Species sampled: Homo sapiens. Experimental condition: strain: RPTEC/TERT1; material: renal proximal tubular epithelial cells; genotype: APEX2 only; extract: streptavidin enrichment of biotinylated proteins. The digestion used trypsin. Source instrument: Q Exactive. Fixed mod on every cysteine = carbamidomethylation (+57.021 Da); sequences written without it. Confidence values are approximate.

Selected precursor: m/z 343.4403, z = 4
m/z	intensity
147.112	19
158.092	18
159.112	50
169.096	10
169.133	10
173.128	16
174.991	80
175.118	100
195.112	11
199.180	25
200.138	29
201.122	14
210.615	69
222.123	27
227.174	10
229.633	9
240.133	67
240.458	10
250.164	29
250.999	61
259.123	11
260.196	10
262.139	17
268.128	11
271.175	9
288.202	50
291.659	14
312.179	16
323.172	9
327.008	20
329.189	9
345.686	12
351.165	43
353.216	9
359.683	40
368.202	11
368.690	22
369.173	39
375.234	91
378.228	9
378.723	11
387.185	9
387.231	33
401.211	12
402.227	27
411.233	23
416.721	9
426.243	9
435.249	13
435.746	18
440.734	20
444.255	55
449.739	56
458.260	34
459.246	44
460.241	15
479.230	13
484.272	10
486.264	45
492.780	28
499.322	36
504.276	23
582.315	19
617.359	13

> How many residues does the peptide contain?
11 residues in total.

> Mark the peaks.
175.118 y1 +R | 288.202 y2 +L | 375.234 y3 +S | 504.276 y4 +E | 617.359 y5 +L | 387.231 y6 2+ +R | 444.255 y7 2+ +N | 492.780 y8 2+ +P | 387.185 b3 +EKE | 158.092 y1-NH3 | 271.175 y2-NH3 | 486.264 y4-H2O | 378.228 y6-H2O 2+ | 378.723 y6-NH3 2+ | 435.249 y7-H2O 2+ | 484.272 y8-NH3 2+ | 240.133 b2-H2O | 369.173 b3-H2O | 368.690 b6-H2O 2+ | 368.202 PNR internal

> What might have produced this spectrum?
EKEPNRLESLR
Probability correct: 0.99
Could also be: none close